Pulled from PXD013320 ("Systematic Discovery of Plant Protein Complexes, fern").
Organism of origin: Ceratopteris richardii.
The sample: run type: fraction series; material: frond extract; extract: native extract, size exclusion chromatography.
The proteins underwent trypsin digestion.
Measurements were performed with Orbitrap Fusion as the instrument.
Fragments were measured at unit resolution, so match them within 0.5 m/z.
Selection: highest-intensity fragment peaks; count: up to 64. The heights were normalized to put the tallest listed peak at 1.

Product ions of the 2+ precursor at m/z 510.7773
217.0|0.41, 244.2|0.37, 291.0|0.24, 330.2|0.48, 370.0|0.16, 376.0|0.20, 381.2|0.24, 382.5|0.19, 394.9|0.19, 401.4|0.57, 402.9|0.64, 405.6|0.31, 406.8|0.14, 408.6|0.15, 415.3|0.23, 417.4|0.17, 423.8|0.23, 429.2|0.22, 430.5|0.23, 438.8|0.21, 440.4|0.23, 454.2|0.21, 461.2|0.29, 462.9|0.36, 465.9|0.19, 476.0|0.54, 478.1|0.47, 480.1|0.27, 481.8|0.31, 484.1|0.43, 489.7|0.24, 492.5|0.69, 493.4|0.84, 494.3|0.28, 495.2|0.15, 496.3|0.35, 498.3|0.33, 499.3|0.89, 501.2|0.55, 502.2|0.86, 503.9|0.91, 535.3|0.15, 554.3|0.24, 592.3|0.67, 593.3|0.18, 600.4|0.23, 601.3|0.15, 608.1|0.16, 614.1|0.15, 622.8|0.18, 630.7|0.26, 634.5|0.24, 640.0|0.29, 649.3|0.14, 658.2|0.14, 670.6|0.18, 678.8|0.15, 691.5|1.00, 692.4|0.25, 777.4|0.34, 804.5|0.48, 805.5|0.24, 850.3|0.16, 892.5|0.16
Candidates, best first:
  SELVNPHPK (confidence 0.99)
PTMs: none
Species: Ceratopteris richardii
Order not shown by the fragments: S1-E2, P8-K9
Labelled peaks: 217.0 b2 | 244.2 y2 | 330.2 b3 | 381.2 y3 | 402.9 y7²⁺ | 429.2 b4 | 461.2 y4-NH3 | 478.1 y4 | 502.2 precursor-H2O²⁺ | 592.3 y5 | 593.3 y5+i | 691.5 y6 | 692.4 y6+i | 777.4 b7 | 804.5 y7 | 805.5 y7+i